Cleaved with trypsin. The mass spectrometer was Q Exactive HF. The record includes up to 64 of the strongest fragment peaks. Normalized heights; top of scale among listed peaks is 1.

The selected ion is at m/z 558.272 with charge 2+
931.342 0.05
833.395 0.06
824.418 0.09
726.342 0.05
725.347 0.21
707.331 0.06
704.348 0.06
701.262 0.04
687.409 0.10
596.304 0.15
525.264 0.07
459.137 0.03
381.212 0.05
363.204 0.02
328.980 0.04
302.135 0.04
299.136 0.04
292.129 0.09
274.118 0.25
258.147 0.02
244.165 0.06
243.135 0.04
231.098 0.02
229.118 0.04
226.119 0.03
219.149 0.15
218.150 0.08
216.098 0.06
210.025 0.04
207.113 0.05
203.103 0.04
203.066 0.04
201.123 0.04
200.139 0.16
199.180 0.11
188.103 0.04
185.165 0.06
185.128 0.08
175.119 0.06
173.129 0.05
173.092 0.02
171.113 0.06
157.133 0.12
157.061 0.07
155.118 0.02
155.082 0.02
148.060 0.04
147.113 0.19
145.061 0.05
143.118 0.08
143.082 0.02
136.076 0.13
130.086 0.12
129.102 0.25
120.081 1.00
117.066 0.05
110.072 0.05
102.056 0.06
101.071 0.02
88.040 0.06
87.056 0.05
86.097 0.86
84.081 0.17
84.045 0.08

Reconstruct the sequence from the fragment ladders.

Precursor at m/z 558.272 and 2+, hence neutral mass 1114.529 Da.

Take water plus a proton (19.018) as the start and read the y series from the C-terminus:
y1 147.113: +128.095 = K
y2 218.150: +71.037 = A
y3 381.212: +163.062 = Y
y5 525.264: +144.052 = a mass that would fit G + S
y6 596.304: +71.040 = A
y7 725.347: +129.043 = E
y8 824.418: +99.071 = V
Remaining mass between the last y ion and MH+: 291.12 = a mass that would fit Q + Y

The b ions, taken from the N-terminus, build up from a proton (1.007):
b2 145.061: +144.054 = a mass that would fit G + S
b3 292.129: +147.068 = F

What the steps support is (144.054 Da)FVEA(144.052 Da)YAK; they leave the rest open.

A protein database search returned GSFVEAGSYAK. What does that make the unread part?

144.054: GS, 144.053 by calculation
144.052: GS, 144.053 by calculation
Peptide mass: 1114.529 Da (calculated).

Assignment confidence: very high
Peak identities: 147.113 (y(1)), 218.150 (y(2)), 381.212 (y(3)), 525.264 (y(5)), 596.304 (y(6)), 725.347 (y(7)), 824.418 (y(8)), 145.061 (b(2)), 292.129 (b(3)), 129.102 (y(1)-H2O), 130.086 (y(1)-NH3), 200.139 (y(2)-H2O), 201.123 (y(2)-NH3), 363.204 (y(3)-H2O), 707.331 (y(7)-H2O), 274.118 (b(3)-H2O), 117.066 (a(2)), 216.098 (int AGS), 229.118 (int VE), 84.045 (immonium E-H2O), 84.081 (immonium K-NH3), 102.056 (immonium E), 120.081 (immonium F), 136.076 (immonium Y)